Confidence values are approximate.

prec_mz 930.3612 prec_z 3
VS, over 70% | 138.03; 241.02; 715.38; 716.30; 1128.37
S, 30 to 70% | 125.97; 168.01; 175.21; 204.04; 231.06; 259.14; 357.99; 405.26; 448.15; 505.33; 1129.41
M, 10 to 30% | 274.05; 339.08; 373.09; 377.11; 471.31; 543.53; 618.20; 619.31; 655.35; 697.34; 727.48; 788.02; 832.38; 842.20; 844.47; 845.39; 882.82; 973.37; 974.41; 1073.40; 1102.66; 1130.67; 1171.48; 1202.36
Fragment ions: 175.21 = y1, 377.11 = y3, 448.15 = y4, 505.33 = y5, 618.20 = y6, 715.38 = y7, 1102.66 = y10, 373.09 = b3, 697.34 = y7-H2O, 1073.40 = b9-H3PO4, 1202.36 = b10-H3PO4, 844.47 = y8 or b13^2, 973.37 = y9 or b15^2, 1171.48 = b19^2 or b9
ID: KDEES[+79.9663]DEEEEEEEEEEPLGATTR
Confidence: 99%
Molecular formula: C107H166N27O58P | Share of listed intensity explained: 30% | Neutral mass: 2788.062 Da | Order not fixed by the main ion series: K1-E3, E4-E13

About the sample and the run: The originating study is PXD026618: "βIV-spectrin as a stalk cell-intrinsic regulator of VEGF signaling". Organism of origin: Mus musculus. Sample conditions: material: endothelial cells; extract: phosphopeptide enrichment, Fe-NTA. For these measurements the instrument was Orbitrap Fusion Lumos. MS2 resolution: low (0.5 m/z tolerance).